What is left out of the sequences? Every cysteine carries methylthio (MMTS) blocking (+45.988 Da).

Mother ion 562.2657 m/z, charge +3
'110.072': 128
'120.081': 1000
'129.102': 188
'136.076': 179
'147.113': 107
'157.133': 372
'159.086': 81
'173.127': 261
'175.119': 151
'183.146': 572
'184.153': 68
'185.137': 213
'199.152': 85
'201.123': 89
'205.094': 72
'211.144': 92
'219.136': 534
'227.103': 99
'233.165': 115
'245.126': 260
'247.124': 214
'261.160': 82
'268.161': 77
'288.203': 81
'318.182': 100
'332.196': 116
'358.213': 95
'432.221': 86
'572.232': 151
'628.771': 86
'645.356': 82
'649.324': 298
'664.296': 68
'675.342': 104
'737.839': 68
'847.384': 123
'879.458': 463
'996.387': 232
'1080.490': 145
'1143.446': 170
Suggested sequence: PIFALFCGDKDAEGR (prob. 0.99)
Theoretical neutral mass: 1683.7749 Da
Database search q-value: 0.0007
Source protein: Thioredoxin domain-containing protein 17 (TXNDC17, A0A8V1AMY7)
Residues: 25-39
Precursor neutral mass: 1683.775 Da
Stretches of unproven order: P1-I2, G8-D9, K10-D11, A12-G14
Fragment matches:
immonium F	120.081
a2	183.146
y9	996.387
y10	1143.446
y10^2	572.232
y1	175.119
y8	847.384
internal-IFA	332.196
y6	675.342
b3	358.213
b2	211.144
y4	432.221
y11^2	628.771
y12^2	664.296

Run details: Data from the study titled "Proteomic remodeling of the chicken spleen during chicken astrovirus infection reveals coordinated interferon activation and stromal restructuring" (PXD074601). Derived from Gallus gallus. Conditions of this sample: strain: specific-pathogen-free White Leghorn; material: spleen; time: 4 days post-infection. For digestion, trypsin was used. MS used: Q Exactive.